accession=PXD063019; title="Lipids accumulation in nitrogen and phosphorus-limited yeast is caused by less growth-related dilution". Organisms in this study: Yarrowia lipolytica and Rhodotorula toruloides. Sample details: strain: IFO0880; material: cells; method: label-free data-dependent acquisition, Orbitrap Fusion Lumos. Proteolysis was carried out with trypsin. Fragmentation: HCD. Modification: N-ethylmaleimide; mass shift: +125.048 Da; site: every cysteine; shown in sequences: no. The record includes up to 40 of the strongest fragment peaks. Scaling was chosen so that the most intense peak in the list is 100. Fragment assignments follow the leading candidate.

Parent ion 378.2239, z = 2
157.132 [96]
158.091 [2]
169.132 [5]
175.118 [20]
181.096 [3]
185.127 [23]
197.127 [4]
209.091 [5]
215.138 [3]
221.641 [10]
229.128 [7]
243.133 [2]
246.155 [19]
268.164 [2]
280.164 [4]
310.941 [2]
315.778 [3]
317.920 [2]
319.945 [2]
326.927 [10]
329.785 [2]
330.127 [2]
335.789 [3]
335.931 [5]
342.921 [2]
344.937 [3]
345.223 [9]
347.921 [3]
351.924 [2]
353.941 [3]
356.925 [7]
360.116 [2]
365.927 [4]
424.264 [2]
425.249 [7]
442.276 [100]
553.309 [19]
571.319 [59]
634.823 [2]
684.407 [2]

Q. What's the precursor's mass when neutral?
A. M = (m/z − 1.00728) × 2 = 754.433 Da.

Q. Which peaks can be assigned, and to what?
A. 175.118 y1; 246.155 y2; 345.223 y3; 442.276 y4; 221.641 y4²⁺; 571.319 y5; 684.407 y6; 185.127 b2; 158.091 y1-NH3; 229.128 y2-NH3; 424.264 y4-H2O; 425.249 y4-NH3; 553.309 y5-H2O; 157.132 a2; 169.132 internal-PV-CO; 197.127 internal-PV; 215.138 internal-IE-CO; 243.133 internal-IE; 268.164 internal-PVA

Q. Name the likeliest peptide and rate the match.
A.
1) AIEPVAR (high, 99%)

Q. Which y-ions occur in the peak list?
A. y1, y2, y3, y4, y5 and y6.